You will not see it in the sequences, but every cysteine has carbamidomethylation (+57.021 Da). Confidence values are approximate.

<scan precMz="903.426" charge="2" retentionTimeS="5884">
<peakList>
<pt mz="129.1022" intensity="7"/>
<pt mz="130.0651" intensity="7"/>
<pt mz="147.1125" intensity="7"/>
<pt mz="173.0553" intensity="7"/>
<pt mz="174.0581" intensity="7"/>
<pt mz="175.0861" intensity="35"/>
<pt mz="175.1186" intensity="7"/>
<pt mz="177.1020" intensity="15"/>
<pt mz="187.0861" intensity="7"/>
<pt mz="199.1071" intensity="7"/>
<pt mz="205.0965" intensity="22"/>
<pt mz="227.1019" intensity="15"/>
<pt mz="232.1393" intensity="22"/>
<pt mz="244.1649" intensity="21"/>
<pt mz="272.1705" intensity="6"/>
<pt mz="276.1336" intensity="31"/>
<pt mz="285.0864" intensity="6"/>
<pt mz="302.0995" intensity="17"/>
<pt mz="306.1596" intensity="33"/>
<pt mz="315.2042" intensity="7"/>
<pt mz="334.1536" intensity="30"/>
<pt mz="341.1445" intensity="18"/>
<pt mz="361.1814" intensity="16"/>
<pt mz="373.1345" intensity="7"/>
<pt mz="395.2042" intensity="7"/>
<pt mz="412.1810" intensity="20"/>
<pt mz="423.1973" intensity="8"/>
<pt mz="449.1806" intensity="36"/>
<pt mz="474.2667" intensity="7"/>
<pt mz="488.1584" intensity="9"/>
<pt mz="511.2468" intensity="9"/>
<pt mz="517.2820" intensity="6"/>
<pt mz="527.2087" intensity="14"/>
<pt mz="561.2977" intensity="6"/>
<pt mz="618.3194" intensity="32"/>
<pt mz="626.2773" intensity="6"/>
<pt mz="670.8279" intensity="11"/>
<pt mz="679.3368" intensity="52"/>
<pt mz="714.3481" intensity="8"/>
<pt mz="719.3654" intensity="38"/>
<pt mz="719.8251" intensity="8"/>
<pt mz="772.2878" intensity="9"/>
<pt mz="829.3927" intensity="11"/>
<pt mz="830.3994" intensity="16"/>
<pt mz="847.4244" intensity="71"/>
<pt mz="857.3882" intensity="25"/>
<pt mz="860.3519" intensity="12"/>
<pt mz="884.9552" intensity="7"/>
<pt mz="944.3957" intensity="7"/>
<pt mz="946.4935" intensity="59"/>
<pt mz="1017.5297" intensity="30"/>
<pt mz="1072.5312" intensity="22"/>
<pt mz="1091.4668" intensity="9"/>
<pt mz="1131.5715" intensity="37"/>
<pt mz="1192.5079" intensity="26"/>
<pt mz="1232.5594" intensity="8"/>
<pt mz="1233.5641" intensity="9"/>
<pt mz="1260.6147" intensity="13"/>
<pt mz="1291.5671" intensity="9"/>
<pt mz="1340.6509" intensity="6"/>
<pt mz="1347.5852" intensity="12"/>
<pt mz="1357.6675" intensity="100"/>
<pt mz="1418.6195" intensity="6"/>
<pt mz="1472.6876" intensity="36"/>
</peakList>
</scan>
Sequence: FWDPENAVQTGSIEGR
Assignment confidence: 0.99
Mods: none
Molecular formula: C79H116N22O27
Calculated monoisotopic mass: 1804.8380 Da
Matched intensity: 64%
Source protein: Periodic tryptophan protein 2 homolog (PWP2, Q15269)
Position in protein: 569-584
Precursor neutral mass: 1804.837 Da
Residues the ladder does not order: F1-W2
Ions assigned: 175.1186 -> y1 +R | 232.1393 -> y2 +G | 361.1814 -> y3 +E | 474.2667 -> y4 +I | 561.2977 -> y5 +S | 618.3194 -> y6 +G | 719.3654 -> y7 +T | 847.4244 -> y8 +Q | 946.4935 -> y9 +V | 1017.5297 -> y10 +A | 1131.5715 -> y11 +N | 1260.6147 -> y12 +E | 1357.6675 -> y13 +P | 679.3368 -> y13^2 | 1472.6876 -> y14 +D | 334.1536 -> b2 +FW | 449.1806 -> b3 +D | 860.3519 -> b7 | 830.3994 -> y8-NH3 | 1340.6509 -> y13-NH3 | 670.8279 -> y13-NH3^2 | 772.2878 -> b6-NH3 | 306.1596 -> a2 | 199.1071 -> internal PE-CO | 227.1019 -> internal PE | 341.1445 -> internal PEN | 412.1810 -> internal PENA | 511.2468 -> internal PENAV

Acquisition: Sampled organism(s): Homo sapiens. Fragmentation technique: HCD.